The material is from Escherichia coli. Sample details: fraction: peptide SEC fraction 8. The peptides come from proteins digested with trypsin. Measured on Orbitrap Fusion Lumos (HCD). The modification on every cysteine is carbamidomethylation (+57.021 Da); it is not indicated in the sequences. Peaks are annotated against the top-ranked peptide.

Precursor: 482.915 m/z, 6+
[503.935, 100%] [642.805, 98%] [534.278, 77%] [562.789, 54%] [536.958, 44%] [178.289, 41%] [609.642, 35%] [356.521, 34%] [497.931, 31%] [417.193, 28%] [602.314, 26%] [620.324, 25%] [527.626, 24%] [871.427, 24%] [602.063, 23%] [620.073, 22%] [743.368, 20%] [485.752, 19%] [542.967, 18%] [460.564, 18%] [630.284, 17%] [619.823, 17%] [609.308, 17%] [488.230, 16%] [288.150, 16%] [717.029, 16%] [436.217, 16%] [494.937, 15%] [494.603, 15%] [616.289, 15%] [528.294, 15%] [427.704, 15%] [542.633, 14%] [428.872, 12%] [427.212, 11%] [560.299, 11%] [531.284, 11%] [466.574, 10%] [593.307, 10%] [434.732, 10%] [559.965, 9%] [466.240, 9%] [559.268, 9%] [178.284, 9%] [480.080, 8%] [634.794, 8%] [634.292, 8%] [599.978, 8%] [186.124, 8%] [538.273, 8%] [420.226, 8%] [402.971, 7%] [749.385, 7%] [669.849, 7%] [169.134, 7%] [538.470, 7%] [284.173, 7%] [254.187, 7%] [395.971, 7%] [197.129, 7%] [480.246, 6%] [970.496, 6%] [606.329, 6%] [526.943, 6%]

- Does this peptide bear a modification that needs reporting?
  None to report.

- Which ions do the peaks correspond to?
  503.935 b14+++; 642.805 y10++; 534.278 y8++; 562.789 y9++; 536.958 b15+++; 609.642 b17+++ isotope; 356.521 y8+++; 417.193 b3; 871.427 y6; 743.368 y5; 485.752 y7++; 630.284 y4; 609.308 b17+++; 488.230 b4; 288.150 b2; 717.029 y18+++; 436.217 y6++; 616.289 b6; 427.704 y6-NH3++; 428.872 y10+++; 466.574 b13+++ isotope; 593.307 b11++; 466.240 b13+++; 559.268 b5; 480.080 p-NH3^6; 634.794 y10-NH3++ isotope; 634.292 y10-NH3++; 186.124 internal GK; 169.134 internal PV-CO; 284.173 y2; 197.129 internal PV; 480.246 p-NH3^6 isotope; 970.496 y7

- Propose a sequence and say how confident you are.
  RMEAAGKPTDKPNLVCGPVQICWHK - 99%

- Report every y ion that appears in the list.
  y2, y4, y5, y6, y7, y8, y9, y10 and y18.

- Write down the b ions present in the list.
  b2, b3, b4, b5, b6, b11, b13, b14, b15 and b17.

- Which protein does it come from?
  Glutamate decarboxylase alpha (gadA, P58228), residues 144 to 168 (shared; other genes: 1).